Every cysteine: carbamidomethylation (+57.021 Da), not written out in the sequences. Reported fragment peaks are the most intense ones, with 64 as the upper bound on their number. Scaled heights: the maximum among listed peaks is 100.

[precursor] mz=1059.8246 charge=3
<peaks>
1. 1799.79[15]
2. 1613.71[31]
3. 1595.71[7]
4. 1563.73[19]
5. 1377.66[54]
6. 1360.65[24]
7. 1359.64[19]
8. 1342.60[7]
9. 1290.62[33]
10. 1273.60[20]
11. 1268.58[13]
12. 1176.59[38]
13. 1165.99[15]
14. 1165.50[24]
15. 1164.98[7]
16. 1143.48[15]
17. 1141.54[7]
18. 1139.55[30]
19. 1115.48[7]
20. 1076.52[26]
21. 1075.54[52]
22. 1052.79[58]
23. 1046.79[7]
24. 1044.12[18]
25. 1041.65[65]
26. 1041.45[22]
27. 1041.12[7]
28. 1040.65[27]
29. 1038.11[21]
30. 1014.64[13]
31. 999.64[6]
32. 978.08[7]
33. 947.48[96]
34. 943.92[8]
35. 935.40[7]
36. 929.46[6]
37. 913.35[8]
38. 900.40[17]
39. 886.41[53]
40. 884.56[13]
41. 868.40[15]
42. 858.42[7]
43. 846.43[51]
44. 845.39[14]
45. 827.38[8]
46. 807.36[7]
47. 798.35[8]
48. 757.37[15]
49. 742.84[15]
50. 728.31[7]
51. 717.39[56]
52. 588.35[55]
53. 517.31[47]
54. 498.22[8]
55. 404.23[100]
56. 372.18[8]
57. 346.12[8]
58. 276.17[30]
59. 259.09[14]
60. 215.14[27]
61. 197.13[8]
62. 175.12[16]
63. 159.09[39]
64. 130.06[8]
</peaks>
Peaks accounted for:
m/z 175.12: y1
m/z 276.17: y2
m/z 404.23: y3
m/z 517.31: y4
m/z 588.35: y5
m/z 717.39: y6
m/z 846.43: y7
m/z 947.48: y8
m/z 1075.54: y9
m/z 1176.59: y10
m/z 1290.62: y11
m/z 1377.66: y12
m/z 1563.73: y13
m/z 929.46: y8-18
m/z 1273.60: y11-17
m/z 1359.64: y12-18
m/z 935.40: b16-18^2+
m/z 259.09: int. EE
m/z 346.12: int. EES
m/z 372.18: int. IEE
m/z 498.22: int. PGVED
m/z 159.09: immonium W
m/z 1360.65: y12-18 isotope
Assignment: (+42.01)-EIEESKEPGVEDTEWSNTQTEEAIQTR, low, 60% / EIEESK(+42.01)EPGVEDTEWSNTQTEEAIQTR, very low, 30%
Protein's organism: Homo sapiens | Neutral mass: 3176.452 Da

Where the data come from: Taxonomy: Homo sapiens. Proteins were subjected to digestion with trypsin. Precursor fragmentation: HCD.